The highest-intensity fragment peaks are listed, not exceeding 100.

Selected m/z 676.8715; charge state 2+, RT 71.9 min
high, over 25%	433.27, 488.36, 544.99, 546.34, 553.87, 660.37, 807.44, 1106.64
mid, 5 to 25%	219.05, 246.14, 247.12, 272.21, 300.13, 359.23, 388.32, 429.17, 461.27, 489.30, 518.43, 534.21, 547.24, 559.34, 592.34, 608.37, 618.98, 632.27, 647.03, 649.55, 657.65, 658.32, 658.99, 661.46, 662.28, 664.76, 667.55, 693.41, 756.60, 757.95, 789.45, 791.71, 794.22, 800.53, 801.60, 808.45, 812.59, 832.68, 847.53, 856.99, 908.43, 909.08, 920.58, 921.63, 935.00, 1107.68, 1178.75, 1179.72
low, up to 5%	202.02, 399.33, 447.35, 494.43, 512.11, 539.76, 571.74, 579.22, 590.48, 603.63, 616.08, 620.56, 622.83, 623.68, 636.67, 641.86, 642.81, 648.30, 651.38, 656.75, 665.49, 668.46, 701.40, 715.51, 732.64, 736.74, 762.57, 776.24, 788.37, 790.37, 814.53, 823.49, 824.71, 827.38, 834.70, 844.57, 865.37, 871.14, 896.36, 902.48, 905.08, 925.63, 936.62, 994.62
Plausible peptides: {"FVWIFTAELAR": "99%"}
Mods: none
Formula: C67H97N15O15
Calculated monoisotopic mass: 1351.7289 Da
Mass error: -0.3 ppm
Matched intensity: 54%
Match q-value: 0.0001
Labelled peaks:
a2	219.05
y2	246.14
b2	247.12
y3	359.23
b3	433.27
y4	488.36
y4 iso1	489.30
a4	518.43
y9-18^2	544.99
b4	546.34
b4 iso1	547.24
y9^2	553.87
y5	559.34
y6	660.37
y6 iso1	661.46
b5	693.41
y7-18	789.45
y7	807.44
y7 iso1	808.45
b7-18	847.53
y8-18	902.48
y8	920.58
y8 iso1	921.63
b8	994.62
y9	1106.64
b10	1178.75

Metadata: The sample analysed here came from Trypanosoma brucei brucei TREU927. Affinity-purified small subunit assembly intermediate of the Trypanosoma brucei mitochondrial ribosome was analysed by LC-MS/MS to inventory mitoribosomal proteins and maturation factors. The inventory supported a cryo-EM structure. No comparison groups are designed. Cleaved with trypsin. Measurements were performed with LTQ Orbitrap Elite as the instrument. MS2 resolution: low (0.5 m/z tolerance).